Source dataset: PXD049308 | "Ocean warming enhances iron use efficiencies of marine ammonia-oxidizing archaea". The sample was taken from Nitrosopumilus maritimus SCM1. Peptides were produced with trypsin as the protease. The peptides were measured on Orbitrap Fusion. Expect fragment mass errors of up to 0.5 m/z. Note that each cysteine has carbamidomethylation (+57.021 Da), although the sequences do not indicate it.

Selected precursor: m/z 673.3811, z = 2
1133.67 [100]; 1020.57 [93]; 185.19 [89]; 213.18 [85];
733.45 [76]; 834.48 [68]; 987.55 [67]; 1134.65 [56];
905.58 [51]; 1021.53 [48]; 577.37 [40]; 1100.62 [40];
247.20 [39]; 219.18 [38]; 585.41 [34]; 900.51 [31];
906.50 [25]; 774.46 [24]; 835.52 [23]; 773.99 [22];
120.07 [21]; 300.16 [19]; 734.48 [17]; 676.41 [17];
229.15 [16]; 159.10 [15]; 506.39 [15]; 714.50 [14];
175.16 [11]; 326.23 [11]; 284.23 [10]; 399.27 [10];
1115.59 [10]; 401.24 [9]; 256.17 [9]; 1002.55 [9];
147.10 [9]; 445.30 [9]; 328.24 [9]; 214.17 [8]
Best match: LVIDATGVASMLR, probability 0.99
Precursor error: +3.1 ppm; Backbone bonds with an ion: 9 of 12; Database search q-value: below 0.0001; Protein: Geranylgeranyl reductase (Nmar_1514, A9A4V6); Protein positions: 161-173; Observed mass: 1344.748 Da; Residues whose order the peaks leave open: L1-V2, S10-L12
Ions assigned:
| m/z | ion |
|---|---|
| 175.16 | y1 |
| 185.19 | a2 |
| 213.18 | b2 |
| 326.23 | b3 |
| 401.24 | y3-H2O |
| 506.39 | y4 |
| 577.37 | y5 |
| 676.41 | y6 |
| 733.45 | y7 |
| 734.48 | y7 M+1 |
| 834.48 | y8 |
| 835.52 | y8 M+1 |
| 905.58 | y9 |
| 906.50 | y9 M+1 |
| 1002.55 | y10-H2O |
| 1020.57 | y10 |
| 1021.53 | y10 M+1 |
| 1115.59 | y11-H2O |
| 1133.67 | y11 |
| 1134.65 | y11 M+1 |